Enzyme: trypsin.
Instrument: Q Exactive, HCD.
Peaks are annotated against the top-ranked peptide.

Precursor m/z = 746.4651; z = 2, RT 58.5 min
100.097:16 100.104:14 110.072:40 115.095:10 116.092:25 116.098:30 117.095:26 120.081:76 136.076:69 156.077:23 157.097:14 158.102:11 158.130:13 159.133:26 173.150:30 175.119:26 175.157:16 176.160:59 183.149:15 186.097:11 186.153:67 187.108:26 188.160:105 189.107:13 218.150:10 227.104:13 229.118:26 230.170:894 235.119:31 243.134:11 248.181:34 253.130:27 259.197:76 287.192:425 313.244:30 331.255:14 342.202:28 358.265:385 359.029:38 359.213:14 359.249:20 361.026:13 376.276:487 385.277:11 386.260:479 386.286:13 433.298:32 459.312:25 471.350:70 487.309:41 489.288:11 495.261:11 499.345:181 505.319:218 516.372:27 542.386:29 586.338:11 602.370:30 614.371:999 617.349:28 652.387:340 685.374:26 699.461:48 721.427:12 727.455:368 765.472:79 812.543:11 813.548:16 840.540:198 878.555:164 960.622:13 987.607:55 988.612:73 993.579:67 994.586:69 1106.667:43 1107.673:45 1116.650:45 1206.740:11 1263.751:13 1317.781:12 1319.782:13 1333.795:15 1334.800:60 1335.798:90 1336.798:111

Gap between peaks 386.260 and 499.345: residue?
Gap of 113.085 observed, consistent with residue mass 113.084 for leucine or isoleucine (L/I).

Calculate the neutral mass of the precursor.
1490.916 Da = 2 × (m/z − 1.00728).

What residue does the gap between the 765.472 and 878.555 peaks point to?
The spacing comes out at 113.083. That corresponds to leucine or isoleucine (L/I), residue mass 113.084.

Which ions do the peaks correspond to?
376.276 y(1) | 505.319 y(2) | 652.387 y(3) | 765.472 y(4) | 878.555 y(5) | 993.579 y(6) | 1106.667 y(7) | 287.192 b(1) | 386.260 b(2) | 499.345 b(3) | 614.371 b(4) | 727.455 b(5) | 840.540 b(6) | 987.607 b(7) | 1116.650 b(8) | 359.249 y(1)-NH3 | 487.309 y(2)-H2O | 259.197 a(1) | 358.265 a(2) | 471.350 a(3) | 699.461 a(5) | 812.543 a(6) | 229.118 internal ID | 342.202 internal IDL | 120.081 imm. F | 230.170 cleaved tag | 994.586 y(6) iso1 | 1107.673 y(7) iso1

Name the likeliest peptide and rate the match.
[TMT6plex]-GVIDLIFEK[TMT6plex]
Reliability: 99%

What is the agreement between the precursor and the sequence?
+2.8 ppm, based on a calculated m/z of 746.4630.